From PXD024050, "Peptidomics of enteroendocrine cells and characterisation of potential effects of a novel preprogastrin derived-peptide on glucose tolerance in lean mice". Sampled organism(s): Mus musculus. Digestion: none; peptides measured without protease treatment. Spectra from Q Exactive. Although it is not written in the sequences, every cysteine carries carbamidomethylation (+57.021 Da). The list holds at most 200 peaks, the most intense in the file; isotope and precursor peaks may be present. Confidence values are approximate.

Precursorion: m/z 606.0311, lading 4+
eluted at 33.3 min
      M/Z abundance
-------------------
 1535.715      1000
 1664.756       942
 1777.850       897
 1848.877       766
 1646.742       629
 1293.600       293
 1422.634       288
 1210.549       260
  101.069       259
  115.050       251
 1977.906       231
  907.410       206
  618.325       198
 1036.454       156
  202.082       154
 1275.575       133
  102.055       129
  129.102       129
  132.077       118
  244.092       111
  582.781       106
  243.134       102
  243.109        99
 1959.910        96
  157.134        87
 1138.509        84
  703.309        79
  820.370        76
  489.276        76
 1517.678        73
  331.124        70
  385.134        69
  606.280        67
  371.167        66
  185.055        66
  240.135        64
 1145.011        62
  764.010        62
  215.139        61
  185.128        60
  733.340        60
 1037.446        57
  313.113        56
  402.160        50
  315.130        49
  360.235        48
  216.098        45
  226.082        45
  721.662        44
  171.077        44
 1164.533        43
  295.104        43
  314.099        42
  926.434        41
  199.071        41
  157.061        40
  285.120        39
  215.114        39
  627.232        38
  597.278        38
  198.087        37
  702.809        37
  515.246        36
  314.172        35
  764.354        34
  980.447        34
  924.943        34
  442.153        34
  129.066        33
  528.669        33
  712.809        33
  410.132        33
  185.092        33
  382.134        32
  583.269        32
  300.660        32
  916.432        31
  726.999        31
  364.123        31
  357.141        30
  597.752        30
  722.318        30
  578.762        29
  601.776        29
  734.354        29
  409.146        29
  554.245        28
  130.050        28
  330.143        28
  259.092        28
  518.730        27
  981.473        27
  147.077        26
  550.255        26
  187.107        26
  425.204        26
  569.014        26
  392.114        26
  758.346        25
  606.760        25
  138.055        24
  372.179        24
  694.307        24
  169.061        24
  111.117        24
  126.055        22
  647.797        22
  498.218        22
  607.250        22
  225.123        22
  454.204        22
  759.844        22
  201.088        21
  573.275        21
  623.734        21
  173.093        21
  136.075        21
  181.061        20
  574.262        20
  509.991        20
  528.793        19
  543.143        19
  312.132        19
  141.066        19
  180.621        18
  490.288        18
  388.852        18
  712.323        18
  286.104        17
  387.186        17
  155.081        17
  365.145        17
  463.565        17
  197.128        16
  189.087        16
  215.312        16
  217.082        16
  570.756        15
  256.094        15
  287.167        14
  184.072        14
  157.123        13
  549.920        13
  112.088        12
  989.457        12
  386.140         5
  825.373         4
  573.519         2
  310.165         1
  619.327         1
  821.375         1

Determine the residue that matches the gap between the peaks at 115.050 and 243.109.
Spacing 128.059 -> glutamine (Q), residue mass 128.059.

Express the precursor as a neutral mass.
Take the m/z, subtract 1.00728, multiply what remains by 4, and you get 2420.095 Da.

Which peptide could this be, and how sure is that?
GGQSNEALELEEKESSDEERGK
Confidence: 0.99

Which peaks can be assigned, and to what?
1535.72 -> y13+ | 1664.76 -> y14+ | 1777.85 -> y15+ | 1848.88 -> y16+ | 1646.74 -> y14-H2O+ | 1293.60 -> y11+ | 1422.63 -> y12+ | 115.05 -> b2+ | 1977.91 -> y17+ | 907.41 -> y8+ | 618.33 -> y5+ | 1036.45 -> y9+ | 202.08 -> internal SN | 1275.58 -> y11-H2O+ | 102.06 -> imm(E) | 129.10 -> y1-H2O+ | 244.09 -> internal NE | 582.78 -> y10++ | 243.13 -> internal LE | 243.11 -> b3+ | 1959.91 -> y17-H2O+ | 157.13 -> internal AL-CO | 703.31 -> y12-NH3++ | 820.37 -> y7+ | 489.28 -> y4+ | 1517.68 -> y13-H2O+ | 331.12 -> internal SNE | 1145.01 -> y20-H2O++ | 215.14 -> internal LE-CO | 185.13 -> internal AL | 733.34 -> y6+ | 313.11 -> b4-NH3+ | 402.16 -> internal SNEA | 315.13 -> internal NEA | 360.24 -> y3+ | 216.10 -> internal QS | 226.08 -> b3-NH3+ | 1164.53 -> y10+ | 199.07 -> internal ES-H2O | 215.11 -> a3+ | 627.23 -> b7-NH3+ | 198.09 -> internal QS-H2O | 702.81 -> y12-H2O++ | 314.17 -> internal EAL | 980.45 -> y17-H2O++ | 924.94 -> y16++ | 300.66 -> y5-H2O++ | 916.43 -> y16-NH3++ | 727.00 -> y19+++ | 601.78 -> p-NH3++++ | 330.14 -> b4+ | 259.09 -> internal EE | 518.73 -> y9++ | 981.47 -> b10-H2O+ | 187.11 -> y2-NH3+ | 372.18 -> internal ELE | 225.12 -> internal LE-H2O | 454.20 -> y8++ | 759.84 -> y13-NH3++ | 201.09 -> internal EA | 173.09 -> internal EA-CO | 574.26 -> y10-NH3++ | 312.13 -> b4-H2O+ | 180.62 -> y3++ | 388.85 -> y10+++ | 387.19 -> internal EEK | 189.09 -> internal ES-CO | 217.08 -> internal ES | 184.07 -> internal SN-H2O | 112.09 -> imm(R-NH3) | 989.46 -> y17++ | 619.33 -> y5+ iso1 | 821.38 -> y7+ iso1

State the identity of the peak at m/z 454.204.
m/z 454.204 is y8++: the last 8 residues (SSDEERGK), charge 2+.